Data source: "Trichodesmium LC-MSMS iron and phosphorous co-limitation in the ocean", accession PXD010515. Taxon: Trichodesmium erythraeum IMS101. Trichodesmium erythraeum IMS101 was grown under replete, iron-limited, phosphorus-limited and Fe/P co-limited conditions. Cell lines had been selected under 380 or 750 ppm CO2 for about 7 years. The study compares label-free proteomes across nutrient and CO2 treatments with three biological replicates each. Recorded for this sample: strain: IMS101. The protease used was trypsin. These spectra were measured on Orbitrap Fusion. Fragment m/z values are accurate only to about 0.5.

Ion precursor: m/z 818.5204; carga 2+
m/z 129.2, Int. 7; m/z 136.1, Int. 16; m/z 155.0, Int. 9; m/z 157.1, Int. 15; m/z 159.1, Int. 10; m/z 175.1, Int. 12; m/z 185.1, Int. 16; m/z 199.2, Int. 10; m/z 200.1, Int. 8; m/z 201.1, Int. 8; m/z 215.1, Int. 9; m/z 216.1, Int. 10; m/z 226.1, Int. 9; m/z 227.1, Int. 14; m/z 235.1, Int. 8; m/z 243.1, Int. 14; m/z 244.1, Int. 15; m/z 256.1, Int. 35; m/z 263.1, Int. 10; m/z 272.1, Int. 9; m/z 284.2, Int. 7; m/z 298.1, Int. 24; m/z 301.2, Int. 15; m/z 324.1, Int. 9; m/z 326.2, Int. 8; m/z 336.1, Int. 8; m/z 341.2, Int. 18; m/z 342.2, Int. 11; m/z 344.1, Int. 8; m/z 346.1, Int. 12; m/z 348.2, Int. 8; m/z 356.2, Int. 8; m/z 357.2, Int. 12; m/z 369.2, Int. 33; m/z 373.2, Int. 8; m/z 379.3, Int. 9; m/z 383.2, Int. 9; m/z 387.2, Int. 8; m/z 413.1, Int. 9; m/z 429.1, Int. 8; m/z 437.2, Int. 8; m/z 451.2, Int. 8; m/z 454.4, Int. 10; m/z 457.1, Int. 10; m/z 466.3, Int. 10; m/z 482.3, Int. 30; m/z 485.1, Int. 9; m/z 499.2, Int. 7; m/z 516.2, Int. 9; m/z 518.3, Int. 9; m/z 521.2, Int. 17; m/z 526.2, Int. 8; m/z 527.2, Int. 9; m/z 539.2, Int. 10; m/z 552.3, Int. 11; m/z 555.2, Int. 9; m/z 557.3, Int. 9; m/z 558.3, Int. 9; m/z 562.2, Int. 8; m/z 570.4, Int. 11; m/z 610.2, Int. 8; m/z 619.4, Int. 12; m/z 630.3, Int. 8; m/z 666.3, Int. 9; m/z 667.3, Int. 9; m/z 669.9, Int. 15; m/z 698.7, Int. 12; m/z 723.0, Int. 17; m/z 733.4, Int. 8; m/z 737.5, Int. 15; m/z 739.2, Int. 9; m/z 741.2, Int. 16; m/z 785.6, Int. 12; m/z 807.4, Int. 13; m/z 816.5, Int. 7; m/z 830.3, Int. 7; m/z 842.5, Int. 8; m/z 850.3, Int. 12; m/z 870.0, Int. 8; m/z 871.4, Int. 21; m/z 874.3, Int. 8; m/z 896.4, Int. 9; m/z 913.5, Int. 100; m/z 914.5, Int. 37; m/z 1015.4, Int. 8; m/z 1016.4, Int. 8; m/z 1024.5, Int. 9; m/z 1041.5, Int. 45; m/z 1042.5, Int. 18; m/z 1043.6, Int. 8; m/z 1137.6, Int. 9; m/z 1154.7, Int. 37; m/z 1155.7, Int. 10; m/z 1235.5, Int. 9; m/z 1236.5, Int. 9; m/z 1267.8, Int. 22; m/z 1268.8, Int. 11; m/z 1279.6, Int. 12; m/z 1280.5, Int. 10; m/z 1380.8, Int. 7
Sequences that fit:
  ALAILIKPAGMGLLVR | 0.99
Mass error: -0.4 ppm | Bonds covered: 10 of 15 | Species: Trichodesmium erythraeum | Residues the ladder does not order: A1-L2, A9-M11, G12-L13, L14-V15
What each peak is:
157.1 a2 or y1-H2O
175.1 y1
185.1 b2
256.1 b3
341.2 a4
369.2 b4
387.2 y3
454.4 a5
482.3 b5
557.3 y5
816.5 y8
896.4 y9-NH3
913.5 y9
914.5 y9 isotope
1041.5 y10
1042.5 y10 isotope
1154.7 y11
1155.7 y11 isotope
1267.8 y12
1268.8 y12 isotope
1380.8 y13